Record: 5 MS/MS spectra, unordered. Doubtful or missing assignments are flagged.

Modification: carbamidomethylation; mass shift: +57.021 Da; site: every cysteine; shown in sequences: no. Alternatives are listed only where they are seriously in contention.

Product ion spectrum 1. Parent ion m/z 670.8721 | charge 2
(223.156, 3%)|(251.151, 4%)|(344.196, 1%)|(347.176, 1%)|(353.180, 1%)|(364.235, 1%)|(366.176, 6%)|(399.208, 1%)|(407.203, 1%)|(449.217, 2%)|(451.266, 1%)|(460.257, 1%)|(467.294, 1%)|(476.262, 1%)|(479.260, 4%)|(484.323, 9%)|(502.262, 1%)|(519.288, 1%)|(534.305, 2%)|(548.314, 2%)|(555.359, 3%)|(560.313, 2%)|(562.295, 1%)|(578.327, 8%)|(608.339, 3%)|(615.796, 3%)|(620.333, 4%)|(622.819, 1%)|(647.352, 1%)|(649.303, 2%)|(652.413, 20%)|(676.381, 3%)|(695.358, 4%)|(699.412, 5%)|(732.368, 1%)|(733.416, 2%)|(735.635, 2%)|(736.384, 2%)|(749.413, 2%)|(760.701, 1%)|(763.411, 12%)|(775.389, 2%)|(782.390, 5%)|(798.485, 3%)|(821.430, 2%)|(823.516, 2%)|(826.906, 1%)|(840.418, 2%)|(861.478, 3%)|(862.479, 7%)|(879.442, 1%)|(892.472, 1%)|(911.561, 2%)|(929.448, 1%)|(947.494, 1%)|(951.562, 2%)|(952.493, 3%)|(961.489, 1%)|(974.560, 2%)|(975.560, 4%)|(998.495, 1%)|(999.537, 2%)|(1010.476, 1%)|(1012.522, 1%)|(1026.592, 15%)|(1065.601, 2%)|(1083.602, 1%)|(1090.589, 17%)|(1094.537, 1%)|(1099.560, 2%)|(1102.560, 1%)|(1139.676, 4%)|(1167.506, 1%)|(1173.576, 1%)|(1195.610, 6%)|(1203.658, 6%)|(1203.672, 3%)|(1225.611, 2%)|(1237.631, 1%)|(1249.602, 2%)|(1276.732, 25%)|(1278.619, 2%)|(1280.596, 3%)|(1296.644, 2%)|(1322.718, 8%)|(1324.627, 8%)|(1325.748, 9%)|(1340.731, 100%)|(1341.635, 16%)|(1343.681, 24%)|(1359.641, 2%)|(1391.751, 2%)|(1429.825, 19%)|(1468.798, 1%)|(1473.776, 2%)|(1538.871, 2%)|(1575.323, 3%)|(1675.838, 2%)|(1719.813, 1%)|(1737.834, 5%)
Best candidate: HLDLVSQM[Oxidation]IIR
Probability correct: 99%
Mods: oxidation on M8; Protein's organism: Mus musculus; Observed mass: 1339.730 Da
Labelled peaks:
223.156: a2
251.151: b2
366.176: b3
451.266: a4
479.260: b4
484.323: y4-CH4SO
560.313: b5-H2O
578.327: b5
647.352: b6-H2O
676.381: y5
699.412: y6-CH4SO
763.411: y6
798.485: y7-CH4SO
862.479: y7
911.561: y8-CH4SO
975.560: y8
1026.592: y9-CH4SO
1090.589: y9
1139.676: y10-CH4SO
1203.672: y10
1340.731: precursor

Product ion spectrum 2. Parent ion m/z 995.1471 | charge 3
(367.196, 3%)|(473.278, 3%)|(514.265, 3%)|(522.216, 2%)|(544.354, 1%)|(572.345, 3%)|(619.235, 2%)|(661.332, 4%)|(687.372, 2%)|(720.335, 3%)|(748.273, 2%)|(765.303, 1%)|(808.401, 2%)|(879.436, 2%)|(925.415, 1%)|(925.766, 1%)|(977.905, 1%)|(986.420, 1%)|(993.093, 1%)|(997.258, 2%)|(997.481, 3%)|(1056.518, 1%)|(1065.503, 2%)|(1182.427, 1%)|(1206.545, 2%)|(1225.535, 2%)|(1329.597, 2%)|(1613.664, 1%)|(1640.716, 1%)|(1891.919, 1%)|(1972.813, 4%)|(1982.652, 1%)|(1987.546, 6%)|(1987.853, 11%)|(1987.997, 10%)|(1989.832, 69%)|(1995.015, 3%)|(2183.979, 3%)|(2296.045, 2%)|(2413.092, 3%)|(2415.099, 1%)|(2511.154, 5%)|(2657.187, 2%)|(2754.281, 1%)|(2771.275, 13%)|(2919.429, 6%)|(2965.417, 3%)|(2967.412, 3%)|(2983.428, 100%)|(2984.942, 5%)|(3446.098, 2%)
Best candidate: LVLM[Oxidation]VDLDQTLIHTTEQHCPQM[Oxidation]SNK
Probability correct: 90%
Mods: oxidation on M4 and oxidation on M22; Protein's organism: Mus musculus; Observed mass: 2982.419 Da
Labelled peaks:
473.278: b4
544.354: a5
572.345: b5
687.372: b6
720.335: y6
1206.545: y20^2
1329.597: y22^2
1613.664: y13
2183.979: y18
2511.154: y21
2771.275: y23
2983.428: precursor

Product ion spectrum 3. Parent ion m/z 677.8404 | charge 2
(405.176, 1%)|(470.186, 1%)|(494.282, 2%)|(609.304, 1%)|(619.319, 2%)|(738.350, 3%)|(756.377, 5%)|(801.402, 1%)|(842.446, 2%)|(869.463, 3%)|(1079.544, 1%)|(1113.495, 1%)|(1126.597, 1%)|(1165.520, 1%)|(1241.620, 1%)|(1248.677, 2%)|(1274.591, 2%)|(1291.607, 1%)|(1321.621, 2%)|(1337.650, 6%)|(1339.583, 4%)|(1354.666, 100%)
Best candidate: FQELVEDYRR
Probability correct: 90%
Mods: none; Protein's organism: Mus musculus; Observed mass: 1353.666 Da
Labelled peaks:
405.176: b3
494.282: y3
609.304: y4
738.350: y5
1079.544: y8
1354.666: precursor

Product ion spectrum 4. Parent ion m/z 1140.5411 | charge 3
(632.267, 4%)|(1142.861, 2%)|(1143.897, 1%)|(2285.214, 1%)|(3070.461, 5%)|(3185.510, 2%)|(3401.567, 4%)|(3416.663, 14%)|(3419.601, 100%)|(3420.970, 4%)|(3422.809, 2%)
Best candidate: FSDPGQPM[Oxidation]SFVLEFHFEPNDYFTNPVLTK
Probability correct: 60%
Observed mass: 3418.601 Da
Labelled peaks:
632.267: b6
3070.461: y26
3185.510: y27
3419.601: precursor

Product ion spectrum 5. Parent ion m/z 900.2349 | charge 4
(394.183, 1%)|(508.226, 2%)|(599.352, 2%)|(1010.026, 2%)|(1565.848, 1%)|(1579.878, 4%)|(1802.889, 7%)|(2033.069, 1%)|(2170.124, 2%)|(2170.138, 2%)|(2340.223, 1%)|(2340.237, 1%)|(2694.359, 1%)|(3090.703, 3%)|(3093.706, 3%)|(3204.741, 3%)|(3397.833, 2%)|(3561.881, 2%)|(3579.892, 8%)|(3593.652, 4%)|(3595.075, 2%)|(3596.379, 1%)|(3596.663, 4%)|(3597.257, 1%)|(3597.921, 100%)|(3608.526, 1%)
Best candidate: AQGHNPNLSLLLGIHSTQHPGTQLDLQKPDVIR
Probability correct: 60%
Observed mass: 3596.910 Da
Labelled peaks:
394.183: b4
508.226: b5
599.352: y5
1010.026: b19^2
1565.848: b15
1579.878: y14
2033.069: y18
2170.138: y19
2340.237: y21
3090.703: y28
3204.741: y29
3597.921: precursor

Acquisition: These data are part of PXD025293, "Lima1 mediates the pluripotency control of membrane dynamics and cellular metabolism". Sampled organism(s): Mus musculus. Proximity-biotinylated lysates (1 mg) digested with LysC/trypsin; biotinylated peptides enriched with anti-biotin antibody beads; C18 Stage tips; nanoElute C18 90 min gradient; timsTOF Pro positive mode PASEF. The peptides come from proteins digested with trypsin. Instrument of acquisition: timsTOF Pro. The software merged each recognised isotope cluster into one peak at charge 1.